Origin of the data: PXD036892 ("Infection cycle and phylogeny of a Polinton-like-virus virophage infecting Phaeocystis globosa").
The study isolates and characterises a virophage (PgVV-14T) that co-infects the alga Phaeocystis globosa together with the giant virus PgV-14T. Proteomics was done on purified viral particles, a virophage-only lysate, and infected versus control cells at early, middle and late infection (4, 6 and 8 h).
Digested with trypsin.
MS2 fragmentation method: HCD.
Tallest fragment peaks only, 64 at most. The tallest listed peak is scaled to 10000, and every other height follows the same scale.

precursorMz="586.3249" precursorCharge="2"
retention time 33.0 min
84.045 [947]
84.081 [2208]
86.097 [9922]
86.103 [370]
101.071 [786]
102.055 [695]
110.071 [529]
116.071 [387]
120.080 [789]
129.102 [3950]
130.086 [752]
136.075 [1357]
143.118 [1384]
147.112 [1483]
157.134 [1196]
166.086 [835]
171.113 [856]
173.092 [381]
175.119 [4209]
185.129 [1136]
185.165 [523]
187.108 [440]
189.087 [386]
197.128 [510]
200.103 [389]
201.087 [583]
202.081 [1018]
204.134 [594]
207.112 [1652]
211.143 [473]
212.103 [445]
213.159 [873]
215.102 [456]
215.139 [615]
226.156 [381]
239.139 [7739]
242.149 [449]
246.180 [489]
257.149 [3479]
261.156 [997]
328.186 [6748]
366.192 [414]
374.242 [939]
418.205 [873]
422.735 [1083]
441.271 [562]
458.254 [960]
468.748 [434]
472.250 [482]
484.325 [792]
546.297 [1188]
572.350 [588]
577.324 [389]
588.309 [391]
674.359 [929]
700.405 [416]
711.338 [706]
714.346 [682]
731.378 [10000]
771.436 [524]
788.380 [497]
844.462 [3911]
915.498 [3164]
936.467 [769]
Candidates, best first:
#1 [Acetyl]-TIAIGQKQDR, probability 0.99
Elemental formula: C49H86N16O17 | Error: -0.4 ppm | Matched intensity: 70% | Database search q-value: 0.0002 | Residues the ladder does not order: T1-I2, Q8-D9
Peaks accounted for: {"84.045": "imm. Q-NH3", "84.081": "imm. K-NH3", "86.097": "imm. L/I", "101.071": "imm. Q", "116.071": "a1", "143.118": "IG-CO internal", "157.134": "IA-CO internal", "171.113": "IG internal", "175.119": "y1", "185.129": "IA internal", "239.139": "b2-H2O", "242.149": "AIG internal", "257.149": "b2", "328.186": "b3", "366.192": "y6²⁺", "418.205": "y3", "422.735": "y7²⁺", "441.271": "b4", "458.254": "y8²⁺", "546.297": "y4", "577.324": "precursor-H2O²⁺", "674.359": "y5", "714.346": "y6-NH3", "731.378": "y6", "844.462": "y7", "915.498": "y8"}